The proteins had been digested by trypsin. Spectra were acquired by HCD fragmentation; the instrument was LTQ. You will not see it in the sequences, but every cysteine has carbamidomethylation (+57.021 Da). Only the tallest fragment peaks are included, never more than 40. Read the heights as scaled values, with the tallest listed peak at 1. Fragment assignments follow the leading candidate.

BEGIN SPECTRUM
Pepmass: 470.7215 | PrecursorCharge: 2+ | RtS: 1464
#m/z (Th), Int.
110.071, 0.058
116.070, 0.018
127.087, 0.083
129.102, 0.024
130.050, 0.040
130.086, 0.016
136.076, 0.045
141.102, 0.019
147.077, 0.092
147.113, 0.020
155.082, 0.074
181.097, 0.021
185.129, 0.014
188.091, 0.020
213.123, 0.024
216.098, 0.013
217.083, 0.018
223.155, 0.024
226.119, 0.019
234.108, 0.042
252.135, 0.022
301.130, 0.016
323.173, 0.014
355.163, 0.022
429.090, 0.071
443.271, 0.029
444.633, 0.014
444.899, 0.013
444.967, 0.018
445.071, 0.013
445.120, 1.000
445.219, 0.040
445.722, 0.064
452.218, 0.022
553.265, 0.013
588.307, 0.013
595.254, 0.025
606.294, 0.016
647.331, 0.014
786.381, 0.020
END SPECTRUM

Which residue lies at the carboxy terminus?
Glutamine, i.e. Q.

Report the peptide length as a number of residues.
Residues: 9.

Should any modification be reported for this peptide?
Modifications to report: none.

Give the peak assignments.
- y1 +Q, 147.077
- y2 +S, 234.108
- b2 +GP, 155.082
- b3 +P, 252.135
- b6 +PQE, 606.294
- y1-NH3, 130.050
- y2-H2O, 216.098
- y2-NH3, 217.083
- a2, 127.087

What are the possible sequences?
{"GPPPQETSQ": "very high, 99%"}

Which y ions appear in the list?
y1 and y2.

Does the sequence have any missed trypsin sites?
No missed cleavages.